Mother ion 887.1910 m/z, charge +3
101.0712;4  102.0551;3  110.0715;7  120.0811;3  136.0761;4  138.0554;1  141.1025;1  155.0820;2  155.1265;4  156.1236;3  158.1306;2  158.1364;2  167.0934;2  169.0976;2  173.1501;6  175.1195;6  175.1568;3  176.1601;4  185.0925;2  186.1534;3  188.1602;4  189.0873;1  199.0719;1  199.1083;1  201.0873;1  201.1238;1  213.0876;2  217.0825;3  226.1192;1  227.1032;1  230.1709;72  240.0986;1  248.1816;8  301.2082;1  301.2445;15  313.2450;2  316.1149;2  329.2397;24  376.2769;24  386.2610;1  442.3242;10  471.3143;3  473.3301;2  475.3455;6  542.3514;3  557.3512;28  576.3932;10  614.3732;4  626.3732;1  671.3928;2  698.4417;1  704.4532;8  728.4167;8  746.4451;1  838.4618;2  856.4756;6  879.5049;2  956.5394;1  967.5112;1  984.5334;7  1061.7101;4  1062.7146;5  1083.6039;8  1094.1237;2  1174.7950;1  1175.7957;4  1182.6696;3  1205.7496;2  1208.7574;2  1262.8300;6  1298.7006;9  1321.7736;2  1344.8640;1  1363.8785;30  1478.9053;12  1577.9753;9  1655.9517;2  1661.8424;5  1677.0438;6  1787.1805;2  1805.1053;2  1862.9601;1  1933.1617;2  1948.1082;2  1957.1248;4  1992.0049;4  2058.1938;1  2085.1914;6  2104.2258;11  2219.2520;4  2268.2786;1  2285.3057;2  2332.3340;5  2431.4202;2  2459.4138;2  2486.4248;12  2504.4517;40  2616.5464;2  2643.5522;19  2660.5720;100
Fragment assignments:
230.1709 → whole tag
557.3512 → b3
376.2769 → y1
329.2397 → b1
301.2445 → a1
442.3242 → b2
576.3932 → y3
1083.6039 → b8
704.4532 → y4
728.4167 → b5
984.5334 → b7
856.4756 → b6
475.3455 → y2
1062.7146 → y5 M+1
1061.7101 → y5
101.0712 → imm Q
614.3732 → b4
1182.6696 → b9
838.4618 → b6-H2O
1174.7950 → y6
956.5394 → a7
967.5112 → b7-NH3
1344.8640 → y8-H2O
Candidate: (+229.16)-VLN(+0.98)GNQQVVDTSLK(+229.16)QTVK(+229.16)
Conf.: 99%
Calculated monoisotopic mass: 2658.5525 Da
Intensity explained: 38%
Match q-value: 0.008
Protein: FMR1-interacting protein NUFIP2 (NUFIP2, Q7Z417)
Protein's organism: Homo sapiens
Neutral mass: 2658.551 Da
Order not fixed by the main ion series: D10-S12

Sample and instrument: Organism: Homo sapiens. Conditions of this sample: strain: iPSC line with NKX2-1 GFP and SFTPC tdTomato reporters; material: iPSC-derived alveolar epithelial type 2 cells; genotype: doxycycline-inducible KRAS G12D in AAVS1; extract: whole proteome; tmt mix: doxycycline vs vehicle. The sample was digested using trypsin. Tandem mass spectra were obtained on Q Exactive HF-X. Fragment peaks have been charge-reduced to 1+ wherever their charge could be determined.